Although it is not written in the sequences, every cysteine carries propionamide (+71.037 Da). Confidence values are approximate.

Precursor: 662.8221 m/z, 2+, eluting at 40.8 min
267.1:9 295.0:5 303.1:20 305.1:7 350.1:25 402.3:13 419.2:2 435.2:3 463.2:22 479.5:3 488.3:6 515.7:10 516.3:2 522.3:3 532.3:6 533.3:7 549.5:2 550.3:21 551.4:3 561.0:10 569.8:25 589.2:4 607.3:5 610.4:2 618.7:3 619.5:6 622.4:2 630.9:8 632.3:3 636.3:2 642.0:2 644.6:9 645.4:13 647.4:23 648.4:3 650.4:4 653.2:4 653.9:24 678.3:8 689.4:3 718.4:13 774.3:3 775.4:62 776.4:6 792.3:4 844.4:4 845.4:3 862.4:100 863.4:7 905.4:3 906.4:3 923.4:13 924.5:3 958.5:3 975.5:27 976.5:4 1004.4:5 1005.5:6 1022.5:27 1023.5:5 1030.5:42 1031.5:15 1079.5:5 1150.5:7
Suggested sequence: DAYLSGANMVGAR
Confidence: 99%
Mods: none
Calculated monoisotopic mass: 1323.6241 Da
Bond coverage: 11 of 12
Order taken from the database: D1-A2
Annotated peaks:
267.1 9 none
295.0 5 none
303.1 20 y3
305.1 7 none
350.1 25 b3
402.3 13 y4
419.2 2 none
435.2 3 a4
463.2 22 b4
479.5 3 none
488.3 6 y10^2
515.7 10 none
516.3 2 y5-17
522.3 3 a5
532.3 6 b5-18
533.3 7 y5
549.5 2 none
550.3 21 b5
551.4 3 b5 isotope
561.0 10 y11-18^2
569.8 25 y11^2
589.2 4 b6-18
607.3 5 b6
610.4 2 none
618.7 3 none
619.5 6 none
622.4 2 none
630.9 8 none
632.3 3 none
636.3 2 none
642.0 2 none
644.6 9 none
645.4 13 none
647.4 23 y6
648.4 3 y6 isotope
650.4 4 none
653.2 4 none
653.9 24 parent-18^2
678.3 8 b7
689.4 3 none
718.4 13 y7
774.3 3 b8-18
775.4 62 y8
776.4 6 y8 isotope
792.3 4 b8
844.4 4 y9-18
845.4 3 none
862.4 100 y9
863.4 7 y9 isotope
905.4 3 b9-18
906.4 3 none
923.4 13 b9
924.5 3 b9 isotope
958.5 3 y10-17
975.5 27 y10
976.5 4 y10 isotope
1004.4 5 b10-18
1005.5 6 b10-17
1022.5 27 b10
1023.5 5 b10 isotope
1030.5 42 none
1031.5 15 none
1079.5 5 b11
1150.5 7 b12

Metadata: Conditions of this sample: run type: fraction series; organism: Methanosaeta and Candidatus Velamenicoccus archaeovorus (enrichment culture); material: cells; medium: methanogenic medium with limonene as carbon source; fraction: gel slice 02. Peptides were produced with trypsin as the protease. Spectra were recorded on LTQ Orbitrap Velos using CID fragmentation. Fragment m/z values are accurate only to about 0.5.